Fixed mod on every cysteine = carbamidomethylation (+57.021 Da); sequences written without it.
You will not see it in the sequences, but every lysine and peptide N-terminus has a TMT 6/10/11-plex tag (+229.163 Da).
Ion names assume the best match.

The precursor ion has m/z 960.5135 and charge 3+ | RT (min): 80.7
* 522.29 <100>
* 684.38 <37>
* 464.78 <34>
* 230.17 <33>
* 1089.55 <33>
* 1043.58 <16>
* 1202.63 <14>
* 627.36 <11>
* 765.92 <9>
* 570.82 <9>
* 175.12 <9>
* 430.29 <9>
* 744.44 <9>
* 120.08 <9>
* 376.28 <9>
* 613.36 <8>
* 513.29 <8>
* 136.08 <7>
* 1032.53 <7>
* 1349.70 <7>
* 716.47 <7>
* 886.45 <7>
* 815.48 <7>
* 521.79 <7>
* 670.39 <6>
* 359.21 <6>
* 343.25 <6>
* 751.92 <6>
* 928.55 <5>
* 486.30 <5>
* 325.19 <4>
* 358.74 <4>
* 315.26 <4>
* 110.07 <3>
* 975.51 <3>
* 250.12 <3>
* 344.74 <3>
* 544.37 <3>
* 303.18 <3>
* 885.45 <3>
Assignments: 175.12 y1 +R | 303.18 y3 +GA | 744.44 y8 | 815.48 y9 +A | 975.51 y10 +C | 1032.53 y11 +G | 1089.55 y12 +G | 1202.63 y13 +I | 1349.70 y14 +F | 359.21 b1 +E | 716.47 b2 +K | 358.74 b2++ | 928.55 b4 +PD | 464.78 b4++ | 1043.58 b5 +D | 522.29 b5++ | 570.82 b6++ +P | 627.36 b7++ +L | 684.38 b8++ +N | 765.92 b9++ +Y | 613.36 y6-NH3 | 670.39 y7-NH3 | 513.29 b5-H2O++ | 325.19 internal-PLN | 120.08 Imm-F | 136.08 Imm-Y | 230.17 cleaved tag
Best candidate: EKPDDPLNYFIGGCAGGLTLGAR
Reliability: 0.99
PTMs: only the fixed ones
Chemical formula: C122[13C]8H205N31[15N]2O38S
Theoretical neutral mass: 2878.5053 Da
Precursor error: +4.6 ppm
Backbone bonds with an ion: 16 of 22
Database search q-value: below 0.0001
Protein match: NADH dehydrogenase [ubiquinone] 1 alpha subcomplex subunit 11 (Ndufa11, Q9D8B4)
Protein positions: 82-104
Protein's organism: Mus musculus
Neutral mass: 2878.519 Da
Residues the ladder does not order: P3-D4, G16-L20, G21-A22

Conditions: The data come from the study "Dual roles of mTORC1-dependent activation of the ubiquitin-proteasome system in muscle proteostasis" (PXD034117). The biological source of the sample is Mus musculus. Proteolytic enzyme: trypsin. The mass spectrometer used for acquisition was Q Exactive HF.